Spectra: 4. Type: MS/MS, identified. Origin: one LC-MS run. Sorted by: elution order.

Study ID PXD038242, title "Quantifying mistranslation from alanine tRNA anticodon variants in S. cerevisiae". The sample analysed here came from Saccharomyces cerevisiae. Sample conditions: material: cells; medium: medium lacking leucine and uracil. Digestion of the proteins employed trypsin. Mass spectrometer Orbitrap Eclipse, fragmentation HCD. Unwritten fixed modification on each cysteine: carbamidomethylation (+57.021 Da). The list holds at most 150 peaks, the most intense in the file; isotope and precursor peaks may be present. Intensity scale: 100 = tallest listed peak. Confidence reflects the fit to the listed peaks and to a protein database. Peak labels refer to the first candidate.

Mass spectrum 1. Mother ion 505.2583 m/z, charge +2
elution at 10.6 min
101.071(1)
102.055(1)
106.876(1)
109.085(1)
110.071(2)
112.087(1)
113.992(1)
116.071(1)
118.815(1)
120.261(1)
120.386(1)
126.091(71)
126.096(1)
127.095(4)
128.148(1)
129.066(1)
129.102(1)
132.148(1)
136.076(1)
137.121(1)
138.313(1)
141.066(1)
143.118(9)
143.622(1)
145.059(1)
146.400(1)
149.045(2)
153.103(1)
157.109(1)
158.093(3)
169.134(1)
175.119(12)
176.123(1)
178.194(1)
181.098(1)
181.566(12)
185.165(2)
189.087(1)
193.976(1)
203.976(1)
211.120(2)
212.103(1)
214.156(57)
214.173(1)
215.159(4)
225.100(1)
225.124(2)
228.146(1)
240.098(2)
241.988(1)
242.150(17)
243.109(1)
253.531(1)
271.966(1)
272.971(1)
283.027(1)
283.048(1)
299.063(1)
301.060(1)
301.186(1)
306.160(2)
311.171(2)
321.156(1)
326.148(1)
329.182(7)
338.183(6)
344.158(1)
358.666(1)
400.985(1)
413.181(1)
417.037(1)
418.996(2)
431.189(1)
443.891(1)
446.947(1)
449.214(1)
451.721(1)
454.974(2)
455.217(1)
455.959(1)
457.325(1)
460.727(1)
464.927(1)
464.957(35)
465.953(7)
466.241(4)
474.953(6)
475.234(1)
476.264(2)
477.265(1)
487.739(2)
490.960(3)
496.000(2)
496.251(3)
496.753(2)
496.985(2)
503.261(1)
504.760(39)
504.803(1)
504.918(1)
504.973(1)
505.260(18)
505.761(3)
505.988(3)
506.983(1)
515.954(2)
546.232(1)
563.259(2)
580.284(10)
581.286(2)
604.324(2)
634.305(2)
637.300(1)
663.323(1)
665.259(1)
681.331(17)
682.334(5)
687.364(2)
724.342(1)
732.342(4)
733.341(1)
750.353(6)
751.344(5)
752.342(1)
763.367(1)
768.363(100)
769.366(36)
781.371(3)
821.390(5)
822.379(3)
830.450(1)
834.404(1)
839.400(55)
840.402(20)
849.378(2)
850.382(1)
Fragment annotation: 175.119 (y1 +R); 338.183 (y2 +Y); 466.241 (y3 +Q); 580.284 (y4 +N); 681.331 (y5 +T); 768.363 (y6 +S); 839.400 (y7 +A); 242.150 (b2 +K[Acetyl]A); 329.182 (b3 +S); 157.109 (y1-18); 158.093 (y1-17); 321.156 (y2-17); 449.214 (y3-17); 563.259 (y4-17); 663.323 (y5-18); 750.353 (y6-18); 751.344 (y6-17); 821.390 (y7-18); 822.379 (y7-17); 225.124 (b2-17); 311.171 (b3-18); 143.118 (a1); 214.156 (a2); 301.186 (a3); 496.251 (p-18^2); 505.260 (p^2); 189.087 (internal ST); 243.109 (internal NQ); 326.148 (internal TNQ-18); 344.158 (internal TNQ); 431.189 (internal STNQ); 101.071 (immonium Q); 112.087 (immonium R-17); 126.091 (immonium K(ac)-17); 136.076 (immonium Y); 127.095 (immonium K(ac)-17 13C); 176.123 (y1 13C); 215.159 (a2 13C); 496.753 (p-18^2 13C); 505.761 (p^2 13C); 581.286 (y4 13C); 682.334 (y5 13C); 752.342 (y6-17 13C); 769.366 (y6 13C); 840.402 (y7 13C)
Best match: K[Acetyl]ASTNQYR
Posterior probability: 98%
Also possible: none
Molecular formula: C42H68N14O15
Precursor error: +3.2 ppm
Matched intensity: 71%
Cleavages seen: 7 of 7

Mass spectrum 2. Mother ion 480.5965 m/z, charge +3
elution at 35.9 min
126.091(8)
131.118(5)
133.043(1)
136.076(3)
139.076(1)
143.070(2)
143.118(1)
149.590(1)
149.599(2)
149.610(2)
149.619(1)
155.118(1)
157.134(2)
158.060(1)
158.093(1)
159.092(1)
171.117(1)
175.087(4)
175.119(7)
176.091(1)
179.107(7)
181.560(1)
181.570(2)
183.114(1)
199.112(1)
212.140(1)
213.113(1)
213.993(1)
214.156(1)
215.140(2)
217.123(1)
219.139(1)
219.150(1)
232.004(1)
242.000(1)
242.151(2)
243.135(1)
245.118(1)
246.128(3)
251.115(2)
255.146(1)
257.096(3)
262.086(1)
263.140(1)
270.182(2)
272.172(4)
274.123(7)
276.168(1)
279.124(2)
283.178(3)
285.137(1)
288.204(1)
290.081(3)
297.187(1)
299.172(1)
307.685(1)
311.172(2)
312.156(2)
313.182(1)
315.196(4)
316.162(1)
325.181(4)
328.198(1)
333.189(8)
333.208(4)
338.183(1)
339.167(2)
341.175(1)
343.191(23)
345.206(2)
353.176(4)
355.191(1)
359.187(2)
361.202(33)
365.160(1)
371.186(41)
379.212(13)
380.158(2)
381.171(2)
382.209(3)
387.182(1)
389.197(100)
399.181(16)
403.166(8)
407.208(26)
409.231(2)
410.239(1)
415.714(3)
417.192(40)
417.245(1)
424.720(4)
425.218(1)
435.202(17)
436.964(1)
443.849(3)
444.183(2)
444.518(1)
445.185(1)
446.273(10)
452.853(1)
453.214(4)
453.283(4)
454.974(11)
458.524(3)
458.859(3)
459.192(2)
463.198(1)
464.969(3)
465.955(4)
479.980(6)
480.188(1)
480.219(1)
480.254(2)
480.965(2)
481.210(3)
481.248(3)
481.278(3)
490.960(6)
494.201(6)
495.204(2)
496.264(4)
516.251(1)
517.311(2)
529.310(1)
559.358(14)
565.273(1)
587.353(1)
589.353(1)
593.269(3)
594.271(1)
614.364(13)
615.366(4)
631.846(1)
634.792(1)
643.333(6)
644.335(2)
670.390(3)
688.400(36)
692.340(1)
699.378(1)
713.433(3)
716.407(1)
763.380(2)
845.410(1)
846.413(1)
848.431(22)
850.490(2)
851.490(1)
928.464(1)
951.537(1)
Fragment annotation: 175.119 (y1 +R); 517.311 (y5); 614.364 (y6 +P); 307.685 (y6^2); 713.433 (y7 +V); 850.490 (y8 +H); 951.537 (y9 +T); 243.135 (b2 +IE); 158.093 (y1-17); 299.172 (y6-17^2); 215.140 (a2); 615.366 (y6 13C); 851.490 (y8 13C)
Best match: IEM[Oxidation]VTHVPSALAR
Posterior probability: 90%
Also possible: none
Molecular formula: C62H106N18O19S
Precursor error: +5.2 ppm
Matched intensity: 5%
Cleavages seen: 7 of 12
Probably mixed in: LCELIGTR/2 at m/z 481.26, with 274.123 (b2); 276.168 (y2); 333.189 (y3); 403.166 (b3); 446.273 (y4); 516.251 (b4); 559.358 (y5); 688.400 (y6); 848.431 (y7)

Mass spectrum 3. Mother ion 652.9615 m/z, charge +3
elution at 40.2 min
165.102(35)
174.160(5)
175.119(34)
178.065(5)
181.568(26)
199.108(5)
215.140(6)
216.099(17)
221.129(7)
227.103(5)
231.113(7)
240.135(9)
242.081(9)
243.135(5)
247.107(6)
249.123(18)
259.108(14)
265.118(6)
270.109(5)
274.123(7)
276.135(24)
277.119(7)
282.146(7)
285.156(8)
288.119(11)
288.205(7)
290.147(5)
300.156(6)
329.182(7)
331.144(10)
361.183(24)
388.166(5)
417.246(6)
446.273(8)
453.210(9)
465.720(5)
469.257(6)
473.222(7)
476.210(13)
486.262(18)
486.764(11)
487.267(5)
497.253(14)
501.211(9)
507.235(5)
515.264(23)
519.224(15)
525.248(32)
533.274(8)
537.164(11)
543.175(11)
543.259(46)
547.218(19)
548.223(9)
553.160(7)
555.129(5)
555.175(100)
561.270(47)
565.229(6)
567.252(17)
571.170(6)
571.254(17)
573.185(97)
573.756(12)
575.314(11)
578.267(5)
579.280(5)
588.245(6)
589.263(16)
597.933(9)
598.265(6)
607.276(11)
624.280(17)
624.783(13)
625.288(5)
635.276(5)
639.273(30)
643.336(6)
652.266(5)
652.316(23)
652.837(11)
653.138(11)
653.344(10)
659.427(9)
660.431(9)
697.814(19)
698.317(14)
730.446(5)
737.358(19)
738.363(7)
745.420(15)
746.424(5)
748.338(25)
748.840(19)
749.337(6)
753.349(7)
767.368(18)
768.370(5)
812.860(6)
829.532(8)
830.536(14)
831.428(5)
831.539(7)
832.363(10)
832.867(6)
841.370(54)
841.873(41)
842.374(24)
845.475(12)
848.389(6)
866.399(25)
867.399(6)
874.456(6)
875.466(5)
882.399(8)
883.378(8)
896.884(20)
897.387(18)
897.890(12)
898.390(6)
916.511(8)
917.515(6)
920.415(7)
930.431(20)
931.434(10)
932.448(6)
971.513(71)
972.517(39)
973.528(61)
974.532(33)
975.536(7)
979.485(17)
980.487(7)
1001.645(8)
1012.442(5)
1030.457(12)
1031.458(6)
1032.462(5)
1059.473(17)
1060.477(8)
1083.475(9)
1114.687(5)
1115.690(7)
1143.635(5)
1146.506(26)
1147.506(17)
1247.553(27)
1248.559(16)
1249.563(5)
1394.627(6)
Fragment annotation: 175.119 (y1 +R); 361.183 (y3 +GE); 476.210 (y4 +D); 639.273 (y5 +Y); 767.368 (y6 +K); 930.431 (y7 +Y); 465.720 (y7^2); 1059.473 (y8 +E); 1146.506 (y9 +S); 573.756 (y9^2); 1247.553 (y10 +T); 624.280 (y10^2); 1394.627 (y11 +F); 697.814 (y11^2); 748.338 (y12^2 +T); 812.860 (y13^2 +E); 841.370 (y14^2 +G); 276.135 (b2 +FQ); 832.363 (y14-18^2); 896.884 (y15-17^2); 259.108 (b2-17); 270.109 (internal GET-18); 288.119 (internal GET); 624.783 (y10^2 13C); 625.288 (y10^2 13C2); 698.317 (y11^2 13C); 748.840 (y12^2 13C); 749.337 (y12^2 13C2); 768.370 (y6 13C); 832.867 (y14-18^2 13C); 841.873 (y14^2 13C); 842.374 (y14^2 13C2); 897.387 (y15-17^2 13C); 897.890 (y15-17^2 13C2); 898.390 (y15-17^2 13C3); 931.434 (y7 13C); 1060.477 (y8 13C); 1147.506 (y9 13C); 1248.559 (y10 13C); 1249.563 (y10 13C2)
Best match: FQGETFTSEYKYDGER
Posterior probability: 99%
Also possible: none
Molecular formula: C87H121N21O31
Precursor error: +4.6 ppm
Matched intensity: 31%
Cleavages seen: 13 of 15

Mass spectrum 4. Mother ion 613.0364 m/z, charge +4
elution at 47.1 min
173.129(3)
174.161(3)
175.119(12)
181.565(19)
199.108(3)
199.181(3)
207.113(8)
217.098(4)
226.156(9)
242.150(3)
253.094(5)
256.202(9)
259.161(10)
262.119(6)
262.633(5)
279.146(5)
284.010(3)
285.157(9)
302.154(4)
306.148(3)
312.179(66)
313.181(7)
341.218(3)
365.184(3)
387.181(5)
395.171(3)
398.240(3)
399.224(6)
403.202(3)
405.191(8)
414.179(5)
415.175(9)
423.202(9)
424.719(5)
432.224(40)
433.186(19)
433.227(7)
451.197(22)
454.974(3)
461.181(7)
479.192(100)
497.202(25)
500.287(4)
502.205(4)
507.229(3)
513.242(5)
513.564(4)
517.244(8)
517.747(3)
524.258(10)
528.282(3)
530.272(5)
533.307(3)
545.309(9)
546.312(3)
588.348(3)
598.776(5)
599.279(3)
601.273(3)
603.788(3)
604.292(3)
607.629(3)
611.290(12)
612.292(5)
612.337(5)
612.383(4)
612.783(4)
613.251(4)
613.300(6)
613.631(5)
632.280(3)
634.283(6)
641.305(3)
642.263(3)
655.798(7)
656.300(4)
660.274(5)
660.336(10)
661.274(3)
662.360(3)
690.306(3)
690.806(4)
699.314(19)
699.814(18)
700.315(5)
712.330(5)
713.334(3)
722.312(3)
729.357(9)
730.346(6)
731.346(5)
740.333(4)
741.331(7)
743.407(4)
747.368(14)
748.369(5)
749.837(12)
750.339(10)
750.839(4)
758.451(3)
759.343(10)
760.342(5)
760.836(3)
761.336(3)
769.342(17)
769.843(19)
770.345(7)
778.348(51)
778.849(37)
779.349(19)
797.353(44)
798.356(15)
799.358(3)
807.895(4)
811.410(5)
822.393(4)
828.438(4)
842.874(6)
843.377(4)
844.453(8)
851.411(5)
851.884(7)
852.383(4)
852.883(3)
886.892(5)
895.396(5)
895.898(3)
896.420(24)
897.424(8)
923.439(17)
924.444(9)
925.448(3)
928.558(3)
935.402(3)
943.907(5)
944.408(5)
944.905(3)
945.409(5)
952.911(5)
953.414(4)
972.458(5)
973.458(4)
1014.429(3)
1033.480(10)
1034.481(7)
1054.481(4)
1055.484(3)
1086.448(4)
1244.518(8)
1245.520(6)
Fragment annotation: 175.119 (y1 +R); 312.179 (y2 +H); 524.258 (y4 +PD); 262.633 (y4^2); 611.290 (y5 +S); 306.148 (y5^2); 740.333 (y6 +E); 797.353 (y7 +G); 896.420 (y8 +V); 1033.480 (y9 +H); 517.244 (y9^2); 598.776 (y10^2 +Y); 655.798 (y11^2 +N); 699.314 (y12^2 +S); 749.837 (y13^2 +T); 778.348 (y14^2 +G); 851.884 (y15^2 +F); 895.396 (y16^2 +S); 952.911 (y17^2 +D); 262.119 (b2 +FN); 432.224 (b3 +K[Acetyl]); 545.309 (b4 +I); 660.336 (b5 +D); 747.368 (b6 +S); 507.229 (y4-17); 690.306 (y12-18^2); 690.806 (y12-17^2); 741.331 (y13-17^2); 769.342 (y14-18^2); 842.874 (y15-18^2); 886.892 (y16-17^2); 943.907 (y17-18^2); 528.282 (b4-17); 729.357 (b6-18); 730.346 (b6-17); 365.184 (b6-18^2); 253.094 (internal DH); 285.157 (internal NK[Acetyl]); 398.240 (internal NK[Acetyl]I); 399.224 (internal K[Acetyl]ID); 415.175 (internal NYH); 423.202 (internal HVGE); 502.205 (internal SNYH); 313.181 (y2 13C); 433.227 (b3 13C); 517.747 (y9^2 13C); 546.312 (b4 13C); 599.279 (y10^2 13C); 612.292 (y5 13C); 656.300 (y11^2 13C); 699.814 (y12^2 13C); 700.315 (y12^2 13C2); 731.346 (b6-17 13C); 748.369 (b6 13C); 750.339 (y13^2 13C); 750.839 (y13^2 13C2); 769.843 (y14-18^2 13C); 770.345 (y14-18^2 13C2); 778.849 (y14^2 13C); 779.349 (y14^2 13C2); 798.356 (y7 13C); 799.358 (y7 13C2); 843.377 (y15-18^2 13C); 852.383 (y15^2 13C); 852.883 (y15^2 13C2); 895.898 (y16^2 13C); 897.424 (y8 13C); 944.408 (y17-18^2 13C); 944.905 (y17-18^2 13C2); 945.409 (y17-18^2 13C3); 953.414 (y17^2 13C); 1034.481 (y9 13C)
Best match: FNK[Acetyl]IDSFGTSNYHVGESPDHR
Posterior probability: 95%
Also possible: none
Molecular formula: C107H153N31O36
Precursor error: +2.9 ppm
Matched intensity: 58%
Cleavages seen: 18 of 20